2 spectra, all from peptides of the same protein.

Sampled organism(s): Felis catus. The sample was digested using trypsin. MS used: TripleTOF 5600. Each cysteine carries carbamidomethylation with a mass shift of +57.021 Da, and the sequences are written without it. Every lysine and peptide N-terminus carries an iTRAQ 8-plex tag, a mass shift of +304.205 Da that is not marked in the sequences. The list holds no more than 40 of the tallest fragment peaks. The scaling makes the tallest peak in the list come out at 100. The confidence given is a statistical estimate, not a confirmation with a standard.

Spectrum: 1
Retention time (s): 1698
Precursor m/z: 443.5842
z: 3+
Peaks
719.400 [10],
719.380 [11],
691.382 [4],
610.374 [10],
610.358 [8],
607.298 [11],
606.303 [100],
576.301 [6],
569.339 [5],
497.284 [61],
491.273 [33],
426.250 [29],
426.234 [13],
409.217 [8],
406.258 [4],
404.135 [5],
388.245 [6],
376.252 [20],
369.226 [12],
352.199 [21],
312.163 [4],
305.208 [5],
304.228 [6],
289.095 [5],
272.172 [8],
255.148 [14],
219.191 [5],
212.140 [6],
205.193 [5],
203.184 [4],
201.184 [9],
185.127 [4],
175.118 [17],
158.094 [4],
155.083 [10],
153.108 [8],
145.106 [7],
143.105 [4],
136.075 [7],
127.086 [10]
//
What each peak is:
* 175.118 = y1
* 272.172 = y2
* 369.226 = y3
* 426.250 = y4
* 497.284 = y5
* 610.374 = y6
* 376.252 = b1
* 491.273 = b2
* 606.303 = b3
* 719.380 = b4
* 158.094 = y1-NH3
* 255.148 = y2-NH3
* 352.199 = y3-NH3
* 409.217 = y4-NH3
* 127.086 = internal-GP-CO
* 155.083 = internal-GP
* 185.127 = internal-LA
Candidate: ADDILAGPPR (confidence 0.99)

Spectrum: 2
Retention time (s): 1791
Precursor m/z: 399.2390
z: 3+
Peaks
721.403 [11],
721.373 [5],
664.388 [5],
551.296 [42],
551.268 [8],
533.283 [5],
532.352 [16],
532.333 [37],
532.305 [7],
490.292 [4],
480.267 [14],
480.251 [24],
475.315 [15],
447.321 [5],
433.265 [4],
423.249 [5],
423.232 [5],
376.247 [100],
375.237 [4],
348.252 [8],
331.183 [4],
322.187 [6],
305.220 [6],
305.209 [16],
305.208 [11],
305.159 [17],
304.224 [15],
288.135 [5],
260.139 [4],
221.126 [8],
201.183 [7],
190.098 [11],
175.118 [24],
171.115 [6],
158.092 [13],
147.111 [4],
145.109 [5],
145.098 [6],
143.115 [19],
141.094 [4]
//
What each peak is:
* 175.118 = y1
* 322.187 = y2
* 423.232 = y3
* 480.251 = y4
* 551.296 = y5
* 664.388 = y6
* 721.403 = y7
* 376.247 = b1
* 475.315 = b2
* 532.333 = b3
* 158.092 = y1-NH3
* 305.159 = y2-NH3
* 533.283 = y5-H2O
* 348.252 = a1
* 447.321 = a2
* 305.209 = tag ion
Candidate: AVGLAGTFR (confidence 0.99)

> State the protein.
Thrombospondin-like N-terminal domain-containing protein (COL18A1, A0ABI7ZPG2).

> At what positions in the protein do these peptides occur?
ADDILAGPPR (1267-1276), AVGLAGTFR (1346-1354).

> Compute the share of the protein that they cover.
19 of the 1492 residues, or 1%.